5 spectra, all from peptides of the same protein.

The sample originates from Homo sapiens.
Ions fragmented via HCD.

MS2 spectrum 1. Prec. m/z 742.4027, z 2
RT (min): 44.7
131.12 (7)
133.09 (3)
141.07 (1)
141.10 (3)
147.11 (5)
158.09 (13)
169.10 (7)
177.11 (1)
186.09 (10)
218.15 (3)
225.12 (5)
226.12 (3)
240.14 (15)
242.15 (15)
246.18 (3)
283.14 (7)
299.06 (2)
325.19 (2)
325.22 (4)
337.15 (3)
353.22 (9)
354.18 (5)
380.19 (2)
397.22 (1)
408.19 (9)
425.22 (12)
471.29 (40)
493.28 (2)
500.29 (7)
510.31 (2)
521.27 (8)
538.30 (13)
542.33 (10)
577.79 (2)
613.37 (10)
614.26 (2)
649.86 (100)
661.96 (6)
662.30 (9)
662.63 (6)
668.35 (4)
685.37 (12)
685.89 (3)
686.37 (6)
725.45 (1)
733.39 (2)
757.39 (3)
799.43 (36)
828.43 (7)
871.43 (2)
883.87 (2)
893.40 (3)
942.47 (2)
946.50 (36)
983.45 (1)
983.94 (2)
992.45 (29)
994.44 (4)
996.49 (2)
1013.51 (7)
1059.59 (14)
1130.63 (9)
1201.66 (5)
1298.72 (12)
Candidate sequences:
1. NAPAALFGEAAPQVK, 99%
Ion assignments:
131.12 (7) none
133.09 (3) none
141.07 (1) none
141.10 (3) int AP-CO
147.11 (5) y1
158.09 (13) a2
169.10 (7) int AP
177.11 (1) none
186.09 (10) b2
218.15 (3) none
225.12 (5) none
226.12 (3) int PQ
240.14 (15) int APA
242.15 (15) none
246.18 (3) y2
283.14 (7) b3
299.06 (2) none
325.19 (2) int PQV
325.22 (4) none
337.15 (3) b4-NH3
353.22 (9) int PAAL
354.18 (5) b4
380.19 (2) none
397.22 (1) none
408.19 (9) b5-NH3
425.22 (12) b5
471.29 (40) y4
493.28 (2) none
500.29 (7) int PAALF
510.31 (2) a6
521.27 (8) b6-NH3
538.30 (13) b6
542.33 (10) y5
577.79 (2) none
613.37 (10) y6
614.26 (2) none
649.86 (100) y13^2
661.96 (6) none
662.30 (9) none
662.63 (6) none
668.35 (4) b7-NH3
685.37 (12) b7
685.89 (3) none
686.37 (6) none
725.45 (1) none
733.39 (2) parent-H2O^2
757.39 (3) none
799.43 (36) y8
828.43 (7) none
871.43 (2) b9
883.87 (2) none
893.40 (3) none
942.47 (2) b10
946.50 (36) y9
983.45 (1) none
983.94 (2) none
992.45 (29) none
994.44 (4) none
996.49 (2) b11-NH3
1013.51 (7) b11
1059.59 (14) y10
1130.63 (9) y11
1201.66 (5) y12
1298.72 (12) y13

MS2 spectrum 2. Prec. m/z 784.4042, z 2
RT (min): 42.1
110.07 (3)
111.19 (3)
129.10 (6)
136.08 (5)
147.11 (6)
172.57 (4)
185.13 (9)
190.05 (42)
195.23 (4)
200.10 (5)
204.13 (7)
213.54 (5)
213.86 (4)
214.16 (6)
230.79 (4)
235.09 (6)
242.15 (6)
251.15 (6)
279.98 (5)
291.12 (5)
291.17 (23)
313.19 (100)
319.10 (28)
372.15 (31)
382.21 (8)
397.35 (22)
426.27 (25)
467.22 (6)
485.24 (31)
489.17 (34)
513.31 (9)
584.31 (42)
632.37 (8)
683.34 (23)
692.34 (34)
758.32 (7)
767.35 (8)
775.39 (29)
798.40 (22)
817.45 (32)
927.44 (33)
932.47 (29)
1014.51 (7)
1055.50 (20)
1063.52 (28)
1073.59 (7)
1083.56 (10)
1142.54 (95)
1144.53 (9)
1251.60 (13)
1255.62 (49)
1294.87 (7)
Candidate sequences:
1. LAQLSQEDVVLHSE, 99%
Ion assignments:
110.07 (3) H immonium
111.19 (3) none
129.10 (6) none
136.08 (5) none
147.11 (6) none
172.57 (4) none
185.13 (9) b2
190.05 (42) none
195.23 (4) none
200.10 (5) int AQ
204.13 (7) none
213.54 (5) none
213.86 (4) none
214.16 (6) int QL-CO
230.79 (4) none
235.09 (6) y2
242.15 (6) int QL
251.15 (6) int LH
279.98 (5) none
291.12 (5) none
291.17 (23) none
313.19 (100) b3
319.10 (28) none
372.15 (31) y3
382.21 (8) none
397.35 (22) none
426.27 (25) b4
467.22 (6) y4-H2O
485.24 (31) y4
489.17 (34) none
513.31 (9) b5
584.31 (42) y5
632.37 (8) none
683.34 (23) y12-H2O^2
692.34 (34) y12^2
758.32 (7) none
767.35 (8) none
775.39 (29) parent-H2O^2
798.40 (22) y7
817.45 (32) none
927.44 (33) y8
932.47 (29) none
1014.51 (7) none
1055.50 (20) y9
1063.52 (28) none
1073.59 (7) none
1083.56 (10) b10
1142.54 (95) y10
1144.53 (9) none
1251.60 (13) none
1255.62 (49) y11
1294.87 (7) none

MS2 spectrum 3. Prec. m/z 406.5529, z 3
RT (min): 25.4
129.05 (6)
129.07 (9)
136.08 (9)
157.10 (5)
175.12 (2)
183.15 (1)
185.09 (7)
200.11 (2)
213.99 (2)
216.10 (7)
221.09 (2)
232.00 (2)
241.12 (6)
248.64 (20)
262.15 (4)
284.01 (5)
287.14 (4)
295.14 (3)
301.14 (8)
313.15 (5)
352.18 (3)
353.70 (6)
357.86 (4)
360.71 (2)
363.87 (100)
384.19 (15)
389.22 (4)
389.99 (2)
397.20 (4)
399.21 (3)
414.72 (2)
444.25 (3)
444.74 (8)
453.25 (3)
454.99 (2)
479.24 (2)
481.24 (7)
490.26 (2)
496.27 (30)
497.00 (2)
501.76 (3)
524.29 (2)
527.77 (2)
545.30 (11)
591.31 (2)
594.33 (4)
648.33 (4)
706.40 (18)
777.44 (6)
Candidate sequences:
1. GAPSQAPLPHSR, 99%
Ion assignments:
129.05 (6) none
129.07 (9) b2
136.08 (9) none
157.10 (5) none
175.12 (2) y1
183.15 (1) none
185.09 (7) none
200.11 (2) none
213.99 (2) none
216.10 (7) none
221.09 (2) none
232.00 (2) none
241.12 (6) none
248.64 (20) y4^2
262.15 (4) y2
284.01 (5) none
287.14 (4) int SQA
295.14 (3) b4-H2O
301.14 (8) none
313.15 (5) b4
352.18 (3) none
353.70 (6) y6^2
357.86 (4) none
360.71 (2) none
363.87 (100) y10^3
384.19 (15) int APSQ
389.22 (4) y7^2
389.99 (2) none
397.20 (4) none
399.21 (3) y3
414.72 (2) none
444.25 (3) y8-H2O^2
444.74 (8) y8-NH3^2
453.25 (3) y8^2
454.99 (2) none
479.24 (2) none
481.24 (7) int PSQAP
490.26 (2) none
496.27 (30) y4
497.00 (2) none
501.76 (3) none
524.29 (2) none
527.77 (2) none
545.30 (11) y10^2
591.31 (2) none
594.33 (4) int PSQAPL
648.33 (4) none
706.40 (18) y6
777.44 (6) y7

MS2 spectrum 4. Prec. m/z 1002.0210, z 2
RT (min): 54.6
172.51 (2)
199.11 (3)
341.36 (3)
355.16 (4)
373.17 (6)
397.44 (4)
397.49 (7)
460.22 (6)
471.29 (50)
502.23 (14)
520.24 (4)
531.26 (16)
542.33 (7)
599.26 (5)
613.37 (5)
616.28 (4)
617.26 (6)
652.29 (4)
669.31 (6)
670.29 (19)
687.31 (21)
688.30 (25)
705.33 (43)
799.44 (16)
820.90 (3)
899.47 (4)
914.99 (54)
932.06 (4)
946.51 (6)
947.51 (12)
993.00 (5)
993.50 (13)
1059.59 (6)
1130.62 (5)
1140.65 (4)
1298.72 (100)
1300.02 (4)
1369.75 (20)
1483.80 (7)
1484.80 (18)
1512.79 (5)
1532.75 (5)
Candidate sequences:
1. SSPTFNAPAALFGEAAPQVK, 99%
Ion assignments:
172.51 (2) none
199.11 (3) int PT
341.36 (3) none
355.16 (4) b4-H2O
373.17 (6) b4
397.44 (4) none
397.49 (7) none
460.22 (6) int PTFN
471.29 (50) y4
502.23 (14) b5-H2O
520.24 (4) b5
531.26 (16) int PTFNA
542.33 (7) y5
599.26 (5) none
613.37 (5) y6
616.28 (4) b6-H2O
617.26 (6) b6-NH3
652.29 (4) none
669.31 (6) none
670.29 (19) none
687.31 (21) b7-H2O
688.30 (25) b7-NH3
705.33 (43) b7
799.44 (16) y8
820.90 (3) none
899.47 (4) none
914.99 (54) y18^2
932.06 (4) none
946.51 (6) y9
947.51 (12) none
993.00 (5) parent-H2O^2
993.50 (13) parent-NH3^2
1059.59 (6) y10
1130.62 (5) y11
1140.65 (4) none
1298.72 (100) y13
1300.02 (4) none
1369.75 (20) y14
1483.80 (7) y15
1484.80 (18) none
1512.79 (5) none
1532.75 (5) b16

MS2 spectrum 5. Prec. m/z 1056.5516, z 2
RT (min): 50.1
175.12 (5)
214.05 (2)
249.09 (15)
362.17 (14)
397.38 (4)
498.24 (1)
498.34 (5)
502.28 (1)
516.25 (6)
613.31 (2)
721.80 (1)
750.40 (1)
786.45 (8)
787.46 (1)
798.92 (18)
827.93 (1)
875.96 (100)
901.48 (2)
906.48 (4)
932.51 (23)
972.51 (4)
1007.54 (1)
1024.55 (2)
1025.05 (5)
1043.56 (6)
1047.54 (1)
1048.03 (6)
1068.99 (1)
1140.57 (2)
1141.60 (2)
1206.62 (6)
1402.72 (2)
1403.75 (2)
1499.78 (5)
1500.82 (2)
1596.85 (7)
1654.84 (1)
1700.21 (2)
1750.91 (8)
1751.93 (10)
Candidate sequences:
1. TM[Oxidation]LPGPPPVYAADSNSPLLR, 99%
Ion assignments:
175.12 (5) y1
214.05 (2) none
249.09 (15) b2
362.17 (14) b3
397.38 (4) none
498.24 (1) b5-H2O
498.34 (5) y4
502.28 (1) none
516.25 (6) b5
613.31 (2) b6
721.80 (1) none
750.40 (1) y14^2
786.45 (8) y7
787.46 (1) none
798.92 (18) y15^2
827.93 (1) none
875.96 (100) y17^2
901.48 (2) y8
906.48 (4) b9
932.51 (23) y18^2
972.51 (4) y9
1007.54 (1) none
1024.55 (2) parent-CH4SO^2
1025.05 (5) none
1043.56 (6) y10
1047.54 (1) parent-H2O^2
1048.03 (6) parent-NH3^2
1068.99 (1) none
1140.57 (2) b11
1141.60 (2) none
1206.62 (6) y11
1402.72 (2) y13
1403.75 (2) none
1499.78 (5) y14
1500.82 (2) none
1596.85 (7) y15
1654.84 (1) none
1700.21 (2) none
1750.91 (8) y17
1751.93 (10) y17 M+1

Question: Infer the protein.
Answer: Coiled-coil domain-containing protein 120 (CCDC120, Q96HB5).

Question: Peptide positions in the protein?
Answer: SSPTFNAPAALFGEAAPQVK (9-28), NAPAALFGEAAPQVK (14-28), LAQLSQEDVVLHSE (201-214), TMLPGPPPVYAADSNSPLLR (483-502), GAPSQAPLPHSR (603-614).

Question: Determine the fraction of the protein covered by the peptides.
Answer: 66 out of 630 residues (10%).